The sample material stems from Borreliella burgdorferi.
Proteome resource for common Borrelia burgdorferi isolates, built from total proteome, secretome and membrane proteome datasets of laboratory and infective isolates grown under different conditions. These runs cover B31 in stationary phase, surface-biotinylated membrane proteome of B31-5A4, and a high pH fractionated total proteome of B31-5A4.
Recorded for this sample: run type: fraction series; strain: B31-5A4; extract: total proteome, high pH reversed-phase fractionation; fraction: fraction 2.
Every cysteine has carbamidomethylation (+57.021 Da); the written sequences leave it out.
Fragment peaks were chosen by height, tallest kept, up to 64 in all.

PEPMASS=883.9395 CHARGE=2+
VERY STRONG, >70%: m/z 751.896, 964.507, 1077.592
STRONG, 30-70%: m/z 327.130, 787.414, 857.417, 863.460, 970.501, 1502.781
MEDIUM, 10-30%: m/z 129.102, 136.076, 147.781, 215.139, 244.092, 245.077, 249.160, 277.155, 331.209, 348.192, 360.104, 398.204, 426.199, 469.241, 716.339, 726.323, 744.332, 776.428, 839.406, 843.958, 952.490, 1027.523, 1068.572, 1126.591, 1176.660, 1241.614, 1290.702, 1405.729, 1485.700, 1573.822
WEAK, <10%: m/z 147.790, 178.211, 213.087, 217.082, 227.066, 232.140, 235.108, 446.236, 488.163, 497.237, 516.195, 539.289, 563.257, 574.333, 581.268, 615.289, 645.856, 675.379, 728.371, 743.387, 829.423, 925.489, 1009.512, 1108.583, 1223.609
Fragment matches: none
Top candidate: no peptide assigned
Observed mass: 1765.864 Da